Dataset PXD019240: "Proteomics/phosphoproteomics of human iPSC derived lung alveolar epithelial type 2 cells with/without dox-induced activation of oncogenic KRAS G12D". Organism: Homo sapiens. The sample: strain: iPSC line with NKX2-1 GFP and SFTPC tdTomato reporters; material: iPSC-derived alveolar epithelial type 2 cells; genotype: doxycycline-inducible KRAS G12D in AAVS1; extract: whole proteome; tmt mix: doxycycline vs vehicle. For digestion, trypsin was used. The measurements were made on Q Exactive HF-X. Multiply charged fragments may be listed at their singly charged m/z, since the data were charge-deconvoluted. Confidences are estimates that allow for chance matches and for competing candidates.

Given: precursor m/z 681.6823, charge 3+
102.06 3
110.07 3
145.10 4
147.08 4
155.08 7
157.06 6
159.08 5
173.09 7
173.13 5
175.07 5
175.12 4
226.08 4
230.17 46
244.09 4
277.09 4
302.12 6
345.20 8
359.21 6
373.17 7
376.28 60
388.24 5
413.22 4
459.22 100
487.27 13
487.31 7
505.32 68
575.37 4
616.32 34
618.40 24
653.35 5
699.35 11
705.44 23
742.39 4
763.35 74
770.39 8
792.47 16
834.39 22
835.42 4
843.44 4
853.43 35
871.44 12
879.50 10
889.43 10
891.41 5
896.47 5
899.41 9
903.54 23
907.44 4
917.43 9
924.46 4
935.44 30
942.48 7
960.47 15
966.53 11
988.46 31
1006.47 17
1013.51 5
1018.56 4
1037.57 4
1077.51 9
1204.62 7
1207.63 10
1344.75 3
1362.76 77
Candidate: [TMT6plex]-EQEM[Oxidation]ATAASSSSLEK[TMT6plex]
Match confidence: 99%
Competing matches: none found
Modified residues: a TMT 6/10/11-plex tag on the N-terminus, oxidation on M4 and a TMT 6/10/11-plex tag on K15
Formula: C78[13C]8H145N19[15N]2O33S
Theoretical neutral mass: 2042.0243 Da
Precursor mass error: +0.4 ppm
Explained intensity: 62%
Bond coverage: 14 of 14
Order not fixed by the main ion series: none
Annotated peaks: 763.35 = b4; 505.32 = y2; 376.28 = y1; 230.17 = tag ion; 616.32 = b3; 988.46 = b7-H2O; 935.44 = b6; 618.40 = y3; 705.44 = y4; 834.39 = b5; 1006.47 = b7; 792.47 = y5; 487.27 = b2; 871.44 = b6-CH4SO; 966.53 = y7; 699.35 = b4-CH4SO; 879.50 = y6; 1077.51 = b8; 917.43 = b6-H2O; 770.39 = b5-CH4SO; 487.31 = y2-H2O; 942.48 = b7-CH4SO; 155.08 = AT-H2O internal; 173.09 = AT internal; 359.21 = b1; 157.06 = SS-H2O internal; 1013.51 = b8-CH4SO; 175.07 = SS internal; 159.08 = AS internal; 1037.57 = y8; 277.09 = EM[Oxidation] internal; 145.10 = AT-CO internal; 907.44 = a6; 147.08 = SS-CO internal; 102.06 = imm. E